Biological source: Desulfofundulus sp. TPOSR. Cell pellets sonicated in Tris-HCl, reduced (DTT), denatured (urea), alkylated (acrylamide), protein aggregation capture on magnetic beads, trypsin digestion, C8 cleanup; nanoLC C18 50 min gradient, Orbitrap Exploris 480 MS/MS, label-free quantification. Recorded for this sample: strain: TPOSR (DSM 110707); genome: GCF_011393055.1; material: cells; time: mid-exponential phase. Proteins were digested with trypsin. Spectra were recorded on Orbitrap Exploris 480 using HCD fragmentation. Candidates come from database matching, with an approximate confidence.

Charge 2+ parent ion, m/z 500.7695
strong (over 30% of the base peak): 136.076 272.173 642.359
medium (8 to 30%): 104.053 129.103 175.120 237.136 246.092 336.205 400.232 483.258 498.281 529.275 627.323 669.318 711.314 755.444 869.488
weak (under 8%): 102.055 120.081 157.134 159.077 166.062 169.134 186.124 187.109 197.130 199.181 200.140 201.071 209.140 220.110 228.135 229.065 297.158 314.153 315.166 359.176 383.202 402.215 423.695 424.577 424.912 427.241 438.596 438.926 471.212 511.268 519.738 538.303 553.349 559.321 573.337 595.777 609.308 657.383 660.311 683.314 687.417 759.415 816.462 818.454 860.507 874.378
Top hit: MNIIEPQR, probability 99%
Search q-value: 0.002; Precursor neutral mass: 999.524 Da; Residues the ladder does not order: P6-Q7
Annotated peaks:
102.055 → E immonium
104.053 → M immonium
175.120 → y1
229.065 → b2-17
246.092 → b2
359.176 → b3
383.202 → y3-17
400.232 → y3
511.268 → y4-18
529.275 → y4
642.359 → y5
755.444 → y6
869.488 → y7